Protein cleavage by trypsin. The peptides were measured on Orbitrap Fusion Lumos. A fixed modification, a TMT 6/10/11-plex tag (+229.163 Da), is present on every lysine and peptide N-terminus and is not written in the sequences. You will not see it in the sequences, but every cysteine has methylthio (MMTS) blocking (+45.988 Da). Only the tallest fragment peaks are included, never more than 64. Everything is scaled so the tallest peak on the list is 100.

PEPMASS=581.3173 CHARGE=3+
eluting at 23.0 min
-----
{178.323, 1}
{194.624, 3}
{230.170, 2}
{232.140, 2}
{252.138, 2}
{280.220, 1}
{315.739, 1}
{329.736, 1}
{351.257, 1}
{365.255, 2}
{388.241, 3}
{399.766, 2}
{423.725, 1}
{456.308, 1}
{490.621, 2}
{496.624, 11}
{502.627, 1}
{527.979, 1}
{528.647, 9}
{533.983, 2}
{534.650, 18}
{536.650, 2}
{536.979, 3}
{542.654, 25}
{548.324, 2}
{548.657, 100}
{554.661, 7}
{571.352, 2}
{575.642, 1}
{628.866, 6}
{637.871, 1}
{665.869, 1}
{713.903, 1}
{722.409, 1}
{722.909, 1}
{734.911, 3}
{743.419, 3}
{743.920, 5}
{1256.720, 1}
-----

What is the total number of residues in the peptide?
11 residues long.

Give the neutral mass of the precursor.
1740.930 Da [(m/z − 1.00728) × 3].

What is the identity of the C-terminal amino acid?
Arginine, R.

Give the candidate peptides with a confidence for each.
KAAS[Phospho]LTEDRGR [high, 99%]

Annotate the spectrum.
{"194.624": "y3++", "230.170": "whole tag", "232.140": "y2", "252.138": "y4++", "329.736": "b2++", "365.255": "b3++", "388.241": "y3", "399.766": "b4-H3PO4++", "423.725": "y7++", "456.308": "b5-H3PO4++", "548.657": "parent-H3PO4+++", "571.352": "b7-H3PO4++", "575.642": "parent-NH3+++", "628.866": "b8-H3PO4++", "1256.720": "b8-H3PO4"}

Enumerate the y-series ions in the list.
y2, y3, y4 and y7.

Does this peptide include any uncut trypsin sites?
2; cleavage was missed after K1 and R9.

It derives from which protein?
Eukaryotic translation initiation factor 4 gamma 1 (Eif4g1, Q6NZJ6), residues 1208 to 1218.

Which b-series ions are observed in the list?
b2 and b3.